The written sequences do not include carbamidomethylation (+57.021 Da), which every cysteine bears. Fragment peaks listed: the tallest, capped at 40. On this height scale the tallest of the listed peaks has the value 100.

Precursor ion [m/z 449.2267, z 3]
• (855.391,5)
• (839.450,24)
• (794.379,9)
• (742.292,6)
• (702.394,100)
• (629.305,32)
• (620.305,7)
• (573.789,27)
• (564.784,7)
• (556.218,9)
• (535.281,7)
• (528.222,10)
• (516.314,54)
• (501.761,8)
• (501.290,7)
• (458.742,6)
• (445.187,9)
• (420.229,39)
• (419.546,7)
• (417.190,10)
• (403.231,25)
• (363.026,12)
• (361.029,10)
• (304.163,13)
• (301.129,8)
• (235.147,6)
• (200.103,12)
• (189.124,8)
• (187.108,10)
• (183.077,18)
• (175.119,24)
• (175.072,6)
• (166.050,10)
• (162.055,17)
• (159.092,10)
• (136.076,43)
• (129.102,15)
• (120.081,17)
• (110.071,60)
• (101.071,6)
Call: AQGSYHWIVER
Match confidence: near certain, 99%
Alternative assignments: none
PTMs: none
Molecular formula: C61H88N18O17
Calculated mass: 1344.6575 Da
Intensity explained: 73%
Backbone bonds with an ion: 8 of 10
Organism: Saccharomyces cerevisiae
Neutral mass: 1344.658 Da
Peak assignments: 175.12: y1; 304.16: y2; 403.23: y3; 516.31: y4; 702.39: y5; 839.45: y6; 420.23: y6^2+; 501.76: y7^2+; 573.79: y9^2+; 200.10: b2; 564.78: y9-H2O^2+; 629.31: y10-NH3^2+; 183.08: b2-NH3; 301.13: YH internal; 445.19: GSYH internal; 101.07: imm. Q; 110.07: imm. H; 136.08: imm. Y; 159.09: imm. W

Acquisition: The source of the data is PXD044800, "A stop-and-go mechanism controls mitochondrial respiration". In terms of species, the sample is from Saccharomyces cerevisiae. Sample details: material: mitochondria. Enzyme: trypsin. Measured on Orbitrap Exploris 480.